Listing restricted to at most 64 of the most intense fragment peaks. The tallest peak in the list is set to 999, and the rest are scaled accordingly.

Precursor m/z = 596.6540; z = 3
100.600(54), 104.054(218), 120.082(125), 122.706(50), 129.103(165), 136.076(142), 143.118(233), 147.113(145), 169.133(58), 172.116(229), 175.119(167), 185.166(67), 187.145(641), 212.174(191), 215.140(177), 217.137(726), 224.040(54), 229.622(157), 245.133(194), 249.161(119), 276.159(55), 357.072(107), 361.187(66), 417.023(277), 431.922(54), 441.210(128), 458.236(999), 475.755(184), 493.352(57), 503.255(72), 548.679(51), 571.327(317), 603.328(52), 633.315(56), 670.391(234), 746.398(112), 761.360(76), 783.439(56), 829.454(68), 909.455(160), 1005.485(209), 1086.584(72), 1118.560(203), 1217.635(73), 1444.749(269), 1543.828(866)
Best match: MLVDRFNELVIPGER
Estimated confidence: 99%
Calculated monoisotopic mass: 1786.9400 Da; Error: +0.1 ppm; Explained intensity: 57%; Backbone bonds with an ion: 8 of 14; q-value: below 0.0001; Protein: Uncharacterized ABC transporter ATP-binding protein YfmR (yfmR, O06476); Position in protein: 332-346; Taxon: Bacillus subtilis; Order not shown by the fragments: M1-L2, D4-E8, G13-E14
What each peak is: {"104.054": "immonium M", "120.082": "immonium F", "175.119": "y1", "217.137": "a2", "229.622": "y4^2+", "245.133": "b2", "361.187": "y3", "441.210": "b4-H2O", "458.236": "y4", "503.255": "b8^2+", "571.327": "y5", "670.391": "y6", "1005.485": "b8", "1118.560": "b9", "1217.635": "b10", "1444.749": "y12", "1543.828": "y13"}

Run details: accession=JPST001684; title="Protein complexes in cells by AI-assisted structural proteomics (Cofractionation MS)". This sample is of Bacillus subtilis subsp. subtilis str. 168 origin. The sample: strain: 168. enzyme=trypsin. Data were collected on Q Exactive.